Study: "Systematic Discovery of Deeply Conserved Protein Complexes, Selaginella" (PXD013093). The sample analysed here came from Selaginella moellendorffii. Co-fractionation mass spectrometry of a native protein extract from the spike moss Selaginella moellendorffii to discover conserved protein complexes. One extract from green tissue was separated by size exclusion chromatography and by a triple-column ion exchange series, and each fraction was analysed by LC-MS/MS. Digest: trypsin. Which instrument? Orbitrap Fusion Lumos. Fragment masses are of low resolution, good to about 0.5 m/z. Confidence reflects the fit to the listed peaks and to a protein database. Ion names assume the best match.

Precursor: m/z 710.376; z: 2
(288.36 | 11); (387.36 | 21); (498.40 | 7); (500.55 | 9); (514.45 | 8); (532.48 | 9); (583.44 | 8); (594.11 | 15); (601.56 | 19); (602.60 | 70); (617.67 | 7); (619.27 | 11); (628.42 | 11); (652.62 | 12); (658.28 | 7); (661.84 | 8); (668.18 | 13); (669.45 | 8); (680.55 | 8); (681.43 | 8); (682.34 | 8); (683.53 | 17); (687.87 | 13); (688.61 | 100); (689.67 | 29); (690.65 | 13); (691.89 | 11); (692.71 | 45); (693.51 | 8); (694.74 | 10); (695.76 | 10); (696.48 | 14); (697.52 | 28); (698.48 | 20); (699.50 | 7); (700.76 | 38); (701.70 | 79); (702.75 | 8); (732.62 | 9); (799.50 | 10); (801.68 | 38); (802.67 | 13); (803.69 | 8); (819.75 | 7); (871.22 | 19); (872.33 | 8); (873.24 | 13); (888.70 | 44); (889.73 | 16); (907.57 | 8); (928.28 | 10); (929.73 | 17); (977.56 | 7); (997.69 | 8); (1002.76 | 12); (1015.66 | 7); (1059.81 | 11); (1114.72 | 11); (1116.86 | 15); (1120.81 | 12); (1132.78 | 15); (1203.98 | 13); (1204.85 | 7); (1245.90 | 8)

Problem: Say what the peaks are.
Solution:
y2	288.36
y3	387.36
y4	500.55
y5	601.56
y6	688.61
y7	801.68
y8	888.70
y9	1002.76
y10	1059.81
y11	1116.86
y12^2	602.60
b6	532.48
b7	619.27
b8	732.62
b12	1132.78
b13	1245.90
b6-18	514.45
b11-18	1015.66
b12-18	1114.72
precursor-18^2	701.70
y6+i	689.67
y7+i	802.67
y8+i	889.73

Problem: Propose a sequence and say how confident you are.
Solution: SESGGNSISTLVIR [0.99]

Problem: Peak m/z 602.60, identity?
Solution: It is y12^2 at m/z 602.60: the last 12 residues (SGGNSISTLVIR), charge 2+.

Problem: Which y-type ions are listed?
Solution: y2, y3, y4, y5, y6, y7, y8, y9, y10, y11 and y12.